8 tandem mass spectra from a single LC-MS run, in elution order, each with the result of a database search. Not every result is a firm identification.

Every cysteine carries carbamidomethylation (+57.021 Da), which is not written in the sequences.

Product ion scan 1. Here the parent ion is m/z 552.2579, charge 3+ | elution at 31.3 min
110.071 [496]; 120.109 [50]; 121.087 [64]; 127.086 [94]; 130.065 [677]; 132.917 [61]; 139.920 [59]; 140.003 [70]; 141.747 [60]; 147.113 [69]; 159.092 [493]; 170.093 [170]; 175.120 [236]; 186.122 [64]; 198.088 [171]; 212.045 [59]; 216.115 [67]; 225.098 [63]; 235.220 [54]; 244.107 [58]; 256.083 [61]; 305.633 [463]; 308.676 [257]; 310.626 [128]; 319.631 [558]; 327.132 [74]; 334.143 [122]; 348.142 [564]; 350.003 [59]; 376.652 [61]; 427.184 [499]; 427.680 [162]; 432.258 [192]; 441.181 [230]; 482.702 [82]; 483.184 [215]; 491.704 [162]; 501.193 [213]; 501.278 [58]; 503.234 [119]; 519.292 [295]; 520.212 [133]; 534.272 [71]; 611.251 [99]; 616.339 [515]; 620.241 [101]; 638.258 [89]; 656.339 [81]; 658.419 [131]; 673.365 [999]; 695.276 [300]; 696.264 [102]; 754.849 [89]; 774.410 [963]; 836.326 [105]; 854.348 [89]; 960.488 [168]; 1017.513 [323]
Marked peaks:
- y1 +R, 175.12
- y4 +TGV, 432.26
- y5 +S, 519.29
- y6 +P, 616.34
- y6++, 308.68
- y7 +G, 673.37
- y8 +T, 774.41
- y9 +W, 960.49
- y10 +G, 1017.51
- b5, 501.19
- b6 +H, 638.26
- b6++, 319.63
- b7 +G, 695.28
- b7++, 348.14
- b8++ +W, 441.18
- b9++ +T, 491.70
- b10++ +G, 520.21
- y5-H2O, 501.28
- y7-NH3, 656.34
- y15-H2O++, 754.85
- b2-H2O, 198.09
- b3-H2O, 327.13
- b5-H2O, 483.18
- b6-H2O, 620.24
- b6-H2O++, 310.63
- b9-H2O++, 482.70
- internal GW-CO, 216.12
- internal SH, 225.10
- internal GW, 244.11
- Imm-H, 110.07
- Imm-W, 159.09
Peptide call: QSES(-h2o)SHGWTGPSTGVR - 0.25; alternatively QSESS(-h2o)HGWTGPSTGVR - 0.25; alternatively QSE(-h2o)SSHGWTGPSTGVR - 0.20; alternatively QS(-h2o)ESSHGWTGPSTGVR - 0.15

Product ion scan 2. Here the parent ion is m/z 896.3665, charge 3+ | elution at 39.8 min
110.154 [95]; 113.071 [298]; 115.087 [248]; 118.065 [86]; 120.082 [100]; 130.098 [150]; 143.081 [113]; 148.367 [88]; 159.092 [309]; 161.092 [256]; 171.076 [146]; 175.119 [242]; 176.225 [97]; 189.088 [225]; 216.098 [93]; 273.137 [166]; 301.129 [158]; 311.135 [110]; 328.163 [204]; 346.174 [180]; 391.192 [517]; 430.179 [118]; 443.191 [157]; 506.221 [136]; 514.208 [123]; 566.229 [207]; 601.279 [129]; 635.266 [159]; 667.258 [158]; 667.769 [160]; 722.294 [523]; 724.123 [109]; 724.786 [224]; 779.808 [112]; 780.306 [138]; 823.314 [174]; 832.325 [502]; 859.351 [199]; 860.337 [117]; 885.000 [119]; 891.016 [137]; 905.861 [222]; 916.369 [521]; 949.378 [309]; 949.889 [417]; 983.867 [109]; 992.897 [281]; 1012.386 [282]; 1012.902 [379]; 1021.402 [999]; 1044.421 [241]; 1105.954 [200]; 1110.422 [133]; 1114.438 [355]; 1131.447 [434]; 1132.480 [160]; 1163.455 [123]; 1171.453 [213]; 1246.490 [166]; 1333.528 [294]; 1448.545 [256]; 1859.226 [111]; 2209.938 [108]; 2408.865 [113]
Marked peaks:
- y1 +R, 175.12
- y3 +SE, 391.19
- y4 +D, 506.22
- y5 +E, 635.27
- y6 +S, 722.29
- y7 +H, 859.35
- y7++, 430.18
- y8 +G, 916.37
- y9 +Q, 1044.42
- y10 +S, 1131.45
- y10++, 566.23
- y11 +D, 1246.49
- y12 +S, 1333.53
- y12++, 667.26
- y13 +D, 1448.55
- y13++, 724.79
- y15++ +SQ, 832.33
- y16++ +F, 905.86
- y17++ +S, 949.38
- y18++ +S, 992.90
- y19++ +G, 1021.40
- y20++ +W, 1114.44
- b2 +TS, 189.09
- y9-NH3++, 514.21
- y14-H2O++, 779.81
- y14-NH3++, 780.31
- y15-H2O++, 823.31
- y18-H2O++, 983.87
- y19-H2O++, 1012.39
- y19-NH3++, 1012.90
- y21-NH3++, 1163.46
- b2-H2O, 171.08
- b3-NH3, 328.16
- b4-NH3, 443.19
- b8-NH3, 860.34
- a2, 161.09
- internal SQ, 216.10
- Imm-F, 120.08
- Imm-W, 159.09
Peptide call: TSRN(deam)WGSSFSQDSDSQGHSEDSER - 0.90
PTMs: deamidation on N4; Formula: C106H155N35O48; Theoretical neutral mass: 2686.0764 Da

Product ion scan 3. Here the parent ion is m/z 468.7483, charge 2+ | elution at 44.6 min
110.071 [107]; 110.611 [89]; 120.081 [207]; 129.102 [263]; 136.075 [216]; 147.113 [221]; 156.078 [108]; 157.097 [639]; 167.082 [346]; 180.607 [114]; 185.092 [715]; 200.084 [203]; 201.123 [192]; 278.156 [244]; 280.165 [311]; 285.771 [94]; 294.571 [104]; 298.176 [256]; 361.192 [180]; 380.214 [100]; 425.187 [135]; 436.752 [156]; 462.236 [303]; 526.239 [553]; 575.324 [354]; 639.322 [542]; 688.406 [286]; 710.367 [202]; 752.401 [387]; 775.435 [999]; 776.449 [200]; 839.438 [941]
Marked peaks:
- y1 +K, 147.11
- y2 +M, 278.16
- y3 +M(ox), 425.19
- y4 +T, 526.24
- y5 +L, 639.32
- y6 +L, 752.40
- y7 +S, 839.44
- b2 +PS, 185.09
- b3 +L, 298.18
- y1-H2O, 129.10
- y3-CH4SO, 361.19
- y4-CH4SO, 462.24
- y5-CH4SO, 575.32
- y6-CH4SO, 688.41
- y7-CH4SO, 775.44
- b2-H2O, 167.08
- b3-H2O, 280.17
- a2, 157.10
- prec-CH4SO++, 436.75
- internal SL, 201.12
Peptide call: PSLLTM(ox)MK - 0.85; alternatively PSLLTMM(ox)K - 0.15
PTMs: oxidation on M6; Formula: C40H73N9O12S2; Theoretical neutral mass: 935.4820 Da

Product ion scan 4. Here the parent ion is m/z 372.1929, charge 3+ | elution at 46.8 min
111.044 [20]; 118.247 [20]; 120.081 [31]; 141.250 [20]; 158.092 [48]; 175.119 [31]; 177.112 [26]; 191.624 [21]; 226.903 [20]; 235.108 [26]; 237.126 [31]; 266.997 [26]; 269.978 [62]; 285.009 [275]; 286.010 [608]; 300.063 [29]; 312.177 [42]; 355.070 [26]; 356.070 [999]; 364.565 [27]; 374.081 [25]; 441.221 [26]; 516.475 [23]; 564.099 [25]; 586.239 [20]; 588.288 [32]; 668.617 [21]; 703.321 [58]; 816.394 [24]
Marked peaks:
- y1 +R, 175.12
- y2 +H, 312.18
- y3 +E, 441.22
- y4 +F, 588.29
- y5 +D, 703.32
- y6 +L, 816.39
- a2, 158.09
- Imm-F, 120.08
Peptide call: NAILDFEHR - 0.90
PTMs: none; Formula: C49H75N15O15; Theoretical neutral mass: 1113.5567 Da

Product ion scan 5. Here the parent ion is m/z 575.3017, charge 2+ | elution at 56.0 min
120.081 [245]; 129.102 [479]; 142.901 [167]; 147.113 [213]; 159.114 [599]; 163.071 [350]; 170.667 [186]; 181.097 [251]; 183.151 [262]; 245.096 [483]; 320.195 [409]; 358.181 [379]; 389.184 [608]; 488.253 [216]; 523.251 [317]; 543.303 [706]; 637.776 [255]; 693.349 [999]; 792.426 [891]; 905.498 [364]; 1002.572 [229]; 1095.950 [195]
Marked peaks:
- y1 +K, 147.11
- y4 +GTW(diox), 523.25
- y6 +GL, 693.35
- y7 +V, 792.43
- y8 +I, 905.50
- y9 +P, 1002.57
- b2 +M(ox)P, 245.10
- b3 +I, 358.18
- y1-H2O, 129.10
- b2-CH4SO, 181.10
- prec-CH4SO++, 543.30
Peptide call: M(ox)PIVGLGTW(diox)K - 0.80

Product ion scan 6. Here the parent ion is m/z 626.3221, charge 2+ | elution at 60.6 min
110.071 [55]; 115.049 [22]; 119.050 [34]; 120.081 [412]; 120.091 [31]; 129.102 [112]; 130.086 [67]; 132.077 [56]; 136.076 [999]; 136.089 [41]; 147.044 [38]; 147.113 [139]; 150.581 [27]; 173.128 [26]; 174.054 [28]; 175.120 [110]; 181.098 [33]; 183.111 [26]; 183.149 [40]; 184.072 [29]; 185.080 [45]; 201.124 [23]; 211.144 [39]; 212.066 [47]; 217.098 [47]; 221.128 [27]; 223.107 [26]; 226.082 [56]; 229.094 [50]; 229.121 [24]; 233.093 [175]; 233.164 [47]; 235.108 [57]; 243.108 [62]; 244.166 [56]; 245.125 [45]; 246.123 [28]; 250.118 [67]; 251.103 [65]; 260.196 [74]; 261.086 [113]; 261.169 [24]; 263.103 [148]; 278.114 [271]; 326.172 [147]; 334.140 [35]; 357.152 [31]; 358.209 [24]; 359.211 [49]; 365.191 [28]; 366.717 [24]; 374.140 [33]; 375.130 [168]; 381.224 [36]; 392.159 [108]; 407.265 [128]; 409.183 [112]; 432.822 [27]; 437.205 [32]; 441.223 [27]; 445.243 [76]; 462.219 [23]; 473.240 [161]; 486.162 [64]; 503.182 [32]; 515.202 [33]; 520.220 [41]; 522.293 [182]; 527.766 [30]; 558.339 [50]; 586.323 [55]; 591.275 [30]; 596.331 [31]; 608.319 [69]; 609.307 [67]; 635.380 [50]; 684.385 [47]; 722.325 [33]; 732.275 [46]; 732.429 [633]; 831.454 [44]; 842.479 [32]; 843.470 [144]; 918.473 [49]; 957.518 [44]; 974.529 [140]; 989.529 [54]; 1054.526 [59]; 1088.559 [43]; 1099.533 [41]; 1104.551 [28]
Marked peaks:
- y1 +K, 147.11
- y2 +L, 260.20
- y3 +F, 407.27
- y4 +D, 522.29
- y5 +I, 635.38
- y6 +P, 732.43
- y6++, 366.72
- y8 +NQ, 974.53
- y9 +N, 1088.56
- b2 +YN, 278.11
- b3 +N, 392.16
- b4 +Q, 520.22
- y1-H2O, 129.10
- y1-NH3, 130.09
- y6-NH3++, 358.21
- y7-H2O, 842.48
- y7-NH3, 843.47
- y8-NH3, 957.52
- b2-NH3, 261.09
- b3-H2O, 374.14
- b3-NH3, 375.13
- b4-NH3, 503.18
- a2, 250.12
- internal PI-CO, 183.15
- internal PI, 211.14
- internal NN, 229.09
- internal DF-CO, 235.11
- internal NQ, 243.11
- internal DF, 263.10
- internal PID, 326.17
- internal NNQ, 357.15
- internal PIDF, 473.24
- internal PIDFL, 586.32
- Imm-F, 120.08
- Imm-Y, 136.08
Peptide call: YNNQPIDFLK - 0.99
PTMs: none; Formula: C58H86N14O17; Theoretical neutral mass: 1250.6295 Da

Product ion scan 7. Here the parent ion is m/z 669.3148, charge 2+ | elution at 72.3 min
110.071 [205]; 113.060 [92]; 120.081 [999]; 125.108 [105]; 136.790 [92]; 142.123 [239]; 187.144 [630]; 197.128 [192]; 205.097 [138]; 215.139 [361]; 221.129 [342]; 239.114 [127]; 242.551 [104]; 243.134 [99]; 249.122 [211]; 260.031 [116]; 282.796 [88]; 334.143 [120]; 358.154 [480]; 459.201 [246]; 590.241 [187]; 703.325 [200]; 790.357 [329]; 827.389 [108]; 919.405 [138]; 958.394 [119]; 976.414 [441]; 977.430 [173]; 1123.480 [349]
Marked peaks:
- y3 +HAM, 358.15
- y4 +T, 459.20
- y5 +M, 590.24
- y6 +L, 703.33
- y7 +S, 790.36
- y8 +E, 919.41
- y9 +G, 976.41
- y10 +F, 1123.48
- b2 +LT, 215.14
- b2-H2O, 197.13
- a2, 187.14
- internal FG, 205.10
- internal TF-CO, 221.13
- internal TH, 239.11
- internal TF, 249.12
- Imm-H, 110.07
- Imm-F, 120.08
Peptide call: LTFGESLMTHAM - 0.99
PTMs: none; Formula: C58H92N14O18S2; Theoretical neutral mass: 1336.6155 Da

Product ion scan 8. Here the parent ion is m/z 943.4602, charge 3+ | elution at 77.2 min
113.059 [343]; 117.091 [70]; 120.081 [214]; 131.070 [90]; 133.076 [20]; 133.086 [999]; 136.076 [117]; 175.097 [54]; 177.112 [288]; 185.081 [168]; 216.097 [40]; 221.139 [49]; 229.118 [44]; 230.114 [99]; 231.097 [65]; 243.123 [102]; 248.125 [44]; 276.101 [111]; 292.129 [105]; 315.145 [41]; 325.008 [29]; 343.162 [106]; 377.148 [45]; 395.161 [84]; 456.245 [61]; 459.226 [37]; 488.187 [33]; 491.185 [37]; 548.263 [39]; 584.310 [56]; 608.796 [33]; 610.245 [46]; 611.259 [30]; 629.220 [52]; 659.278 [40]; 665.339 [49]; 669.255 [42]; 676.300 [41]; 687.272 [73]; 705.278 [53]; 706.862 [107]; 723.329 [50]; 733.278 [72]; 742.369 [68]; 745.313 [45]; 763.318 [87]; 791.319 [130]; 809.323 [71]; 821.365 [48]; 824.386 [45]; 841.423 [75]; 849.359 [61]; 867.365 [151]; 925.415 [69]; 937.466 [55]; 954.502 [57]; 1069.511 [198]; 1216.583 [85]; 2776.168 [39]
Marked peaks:
- y2 +QT, 248.13
- y3 +M(ox), 395.16
- y5 +SQ, 610.25
- y6 +L, 723.33
- b2 +LD, 229.12
- b3 +N, 343.16
- b4 +L, 456.25
- b5 +Q, 584.31
- b8 +QEI, 954.50
- b9 +D, 1069.51
- b10 +F, 1216.58
- y2-H2O, 230.11
- y2-NH3, 231.10
- y3-H2O, 377.15
- b7-NH3, 824.39
- prec-H2O+++, 937.47
- Imm-F, 120.08
- Imm-Y, 136.08
Peptide call: LDNLQQEIDFLTALYQAELSQM(ox)QT - 0.90
PTMs: oxidation on M22; Formula: C123H194N30O44S; Theoretical neutral mass: 2827.3586 Da

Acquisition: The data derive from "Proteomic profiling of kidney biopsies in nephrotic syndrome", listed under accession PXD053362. Biological source: Homo sapiens. The sample: material: laser-microdissected kidney biopsy tissue (FFPE); clinical group: idiopathic nephrotic syndrome. Digestion enzyme: trypsin. Spectra from Orbitrap Exploris 480, fragmentation method HCD.